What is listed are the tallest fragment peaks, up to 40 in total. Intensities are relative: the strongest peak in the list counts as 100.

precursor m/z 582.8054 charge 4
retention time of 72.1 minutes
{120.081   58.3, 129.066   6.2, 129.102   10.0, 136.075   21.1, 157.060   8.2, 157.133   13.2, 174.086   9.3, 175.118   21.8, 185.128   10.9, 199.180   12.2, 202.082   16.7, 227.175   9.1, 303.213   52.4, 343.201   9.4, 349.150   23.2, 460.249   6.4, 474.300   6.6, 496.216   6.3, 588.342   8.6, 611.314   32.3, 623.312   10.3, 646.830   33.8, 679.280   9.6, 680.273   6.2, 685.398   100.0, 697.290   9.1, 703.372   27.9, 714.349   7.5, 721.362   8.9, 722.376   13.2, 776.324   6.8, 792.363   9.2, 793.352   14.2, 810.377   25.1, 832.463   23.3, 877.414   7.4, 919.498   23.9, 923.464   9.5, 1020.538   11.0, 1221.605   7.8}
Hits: {"NSFFSNIILAGGSTSFPGLDKR": "99%"}
Theoretical neutral mass: 2327.1910 Da
Explained intensity: 86%
Measured neutral mass: 2327.192 Da
Stretches of unproven order: N1-S2, S5-N6, G18-D20
Fragment ions:
{120.081   58.3 imm F, 129.066   6.2 AG internal, 129.102   10.0 n/a, 136.075   21.1 n/a, 157.060   8.2 n/a, 157.133   13.2 LA-CO internal, 174.086   9.3 a2, 175.118   21.8 y1, 185.128   10.9 LA internal, 199.180   12.2 II-CO internal, 202.082   16.7 b2, 227.175   9.1 II internal, 303.213   52.4 y2, 343.201   9.4 y6++, 349.150   23.2 b3, 460.249   6.4 y8++, 474.300   6.6 n/a, 496.216   6.3 b4, 588.342   8.6 y5, 611.314   32.3 y12++, 623.312   10.3 n/a, 646.830   33.8 y13++, 679.280   9.6 b6-H2O, 680.273   6.2 b6-NH3, 685.398   100.0 y6, 697.290   9.1 b6, 703.372   27.9 y14++, 714.349   7.5 n/a, 721.362   8.9 n/a, 722.376   13.2 n/a, 776.324   6.8 n/a, 792.363   9.2 b7-H2O, 793.352   14.2 b7-NH3, 810.377   25.1 b7, 832.463   23.3 y7, 877.414   7.4 n/a, 919.498   23.9 y8, 923.464   9.5 b8, 1020.538   11.0 y9, 1221.605   7.8 b12}

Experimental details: This sample is of Homo sapiens origin. Sample conditions: material: ejaculated spermatozoa. The digestion used trypsin. Peptides were fragmented with HCD.